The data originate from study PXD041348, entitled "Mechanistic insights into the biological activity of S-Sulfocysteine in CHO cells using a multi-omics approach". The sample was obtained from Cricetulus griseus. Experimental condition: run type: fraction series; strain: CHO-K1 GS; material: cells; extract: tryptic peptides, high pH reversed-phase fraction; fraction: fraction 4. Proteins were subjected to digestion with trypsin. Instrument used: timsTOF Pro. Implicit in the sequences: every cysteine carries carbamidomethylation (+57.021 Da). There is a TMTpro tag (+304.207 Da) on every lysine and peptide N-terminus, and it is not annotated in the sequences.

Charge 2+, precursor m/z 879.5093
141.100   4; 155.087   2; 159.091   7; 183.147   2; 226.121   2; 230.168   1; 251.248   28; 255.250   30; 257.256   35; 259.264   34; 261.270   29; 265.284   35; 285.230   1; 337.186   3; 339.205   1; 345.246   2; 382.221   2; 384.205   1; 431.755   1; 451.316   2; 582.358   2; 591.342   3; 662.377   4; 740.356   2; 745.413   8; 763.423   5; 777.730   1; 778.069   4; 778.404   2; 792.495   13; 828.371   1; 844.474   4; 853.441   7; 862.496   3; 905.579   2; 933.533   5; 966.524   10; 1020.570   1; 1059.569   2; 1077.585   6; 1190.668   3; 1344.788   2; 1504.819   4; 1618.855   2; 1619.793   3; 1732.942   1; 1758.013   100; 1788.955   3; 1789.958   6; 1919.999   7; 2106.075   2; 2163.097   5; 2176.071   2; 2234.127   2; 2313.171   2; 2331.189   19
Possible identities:
- SSCTIIPLMK	0.90
Elemental formula: C65[13C]14H138N14[15N]4O21S2
Bonds covered: 5 of 9
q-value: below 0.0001
Residues whose order the peaks leave open: S1-T4, P7-L8
Peaks accounted for: 1758.013 -> prec | 792.495 -> y4 | 966.524 -> b6 | 853.441 -> b5 | 905.579 -> y5 | 740.356 -> b4 | 451.316 -> y1 | 582.358 -> y2